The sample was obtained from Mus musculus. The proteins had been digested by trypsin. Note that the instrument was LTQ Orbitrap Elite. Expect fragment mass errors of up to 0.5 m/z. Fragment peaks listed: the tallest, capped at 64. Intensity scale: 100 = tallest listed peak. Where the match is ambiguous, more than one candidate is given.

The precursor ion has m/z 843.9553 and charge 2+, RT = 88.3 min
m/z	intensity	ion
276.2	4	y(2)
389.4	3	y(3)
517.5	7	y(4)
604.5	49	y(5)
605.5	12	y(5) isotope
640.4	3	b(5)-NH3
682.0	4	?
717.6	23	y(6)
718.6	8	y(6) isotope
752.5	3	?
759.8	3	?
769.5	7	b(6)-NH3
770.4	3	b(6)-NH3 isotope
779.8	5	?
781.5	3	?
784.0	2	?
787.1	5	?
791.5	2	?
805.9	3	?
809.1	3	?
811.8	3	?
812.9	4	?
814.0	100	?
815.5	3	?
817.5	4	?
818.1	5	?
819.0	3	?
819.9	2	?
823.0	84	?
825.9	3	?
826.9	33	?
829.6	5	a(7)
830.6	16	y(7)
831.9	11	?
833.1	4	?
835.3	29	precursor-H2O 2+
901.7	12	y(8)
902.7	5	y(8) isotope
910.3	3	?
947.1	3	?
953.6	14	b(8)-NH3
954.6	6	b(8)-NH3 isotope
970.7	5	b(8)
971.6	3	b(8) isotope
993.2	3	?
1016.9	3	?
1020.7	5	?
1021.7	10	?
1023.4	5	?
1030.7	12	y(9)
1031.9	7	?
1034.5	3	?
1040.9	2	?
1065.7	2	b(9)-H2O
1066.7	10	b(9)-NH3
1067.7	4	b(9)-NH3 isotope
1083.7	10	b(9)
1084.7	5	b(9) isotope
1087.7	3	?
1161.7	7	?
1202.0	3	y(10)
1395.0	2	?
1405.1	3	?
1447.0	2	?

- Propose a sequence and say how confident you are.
  QLDEK[Carbamyl]EALISQLTR
Certainty: 0.90

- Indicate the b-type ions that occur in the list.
  b8 and b9.

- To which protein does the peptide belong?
  Myosin-7 (Myh7, Q91Z83), residues 1290 to 1303.

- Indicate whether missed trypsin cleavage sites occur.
  It has none.

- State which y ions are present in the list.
  y2, y3, y4, y5, y6, y7, y8, y9 and y10.